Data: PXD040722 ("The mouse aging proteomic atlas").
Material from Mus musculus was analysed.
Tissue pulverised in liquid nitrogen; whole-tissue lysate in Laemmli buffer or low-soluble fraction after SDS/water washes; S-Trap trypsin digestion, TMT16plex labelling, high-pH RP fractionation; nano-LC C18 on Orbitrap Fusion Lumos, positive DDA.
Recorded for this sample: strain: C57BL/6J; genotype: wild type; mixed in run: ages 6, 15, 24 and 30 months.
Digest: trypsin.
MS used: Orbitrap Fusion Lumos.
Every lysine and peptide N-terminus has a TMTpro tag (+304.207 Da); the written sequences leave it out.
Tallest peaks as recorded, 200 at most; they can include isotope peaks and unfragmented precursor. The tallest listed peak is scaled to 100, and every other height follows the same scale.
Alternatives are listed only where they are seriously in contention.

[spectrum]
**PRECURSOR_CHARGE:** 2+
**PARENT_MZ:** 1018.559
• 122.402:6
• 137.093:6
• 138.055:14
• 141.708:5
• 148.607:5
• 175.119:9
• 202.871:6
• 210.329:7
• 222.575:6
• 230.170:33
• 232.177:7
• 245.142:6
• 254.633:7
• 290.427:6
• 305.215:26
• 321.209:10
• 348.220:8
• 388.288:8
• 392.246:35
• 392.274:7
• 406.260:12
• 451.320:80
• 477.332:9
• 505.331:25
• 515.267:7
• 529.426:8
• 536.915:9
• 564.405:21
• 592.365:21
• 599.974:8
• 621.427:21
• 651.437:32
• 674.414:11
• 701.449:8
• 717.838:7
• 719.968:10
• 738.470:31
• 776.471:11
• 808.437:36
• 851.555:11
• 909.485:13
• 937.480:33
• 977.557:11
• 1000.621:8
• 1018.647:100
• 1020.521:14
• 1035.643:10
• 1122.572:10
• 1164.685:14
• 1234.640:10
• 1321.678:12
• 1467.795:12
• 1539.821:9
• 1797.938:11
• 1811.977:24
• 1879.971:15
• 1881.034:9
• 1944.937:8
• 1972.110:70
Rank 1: SLSTDEM[Oxidation]TLSSLK
Assignment confidence: 99%
Mods: oxidation on M7
Formula: C74[13C]14H152N16[15N]4O31S
Intensity explained: 44%
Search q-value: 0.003
Protein: Dihydropyrimidine dehydrogenase [NADP(+)] (Dpyd, Q8CHR6)
Protein positions: 260-272
Species: Mus musculus
Fragment ions: 305.215 is intact tag, 392.246 is b1+, 451.320 is y1+, 477.332 is a2+, 505.331 is b2+, 564.405 is y2+, 592.365 is b3+, 651.437 is y3+, 738.470 is y4+, 808.437 is b5+, 851.555 is y5+, 909.485 is a6+, 937.480 is b6+, 1020.521 is b7-CH4SO+, 1035.643 is y7-CH4SO+, 1164.685 is y8-CH4SO+, 1321.678 is b10-CH4SO+, 1467.795 is y11-CH4SO+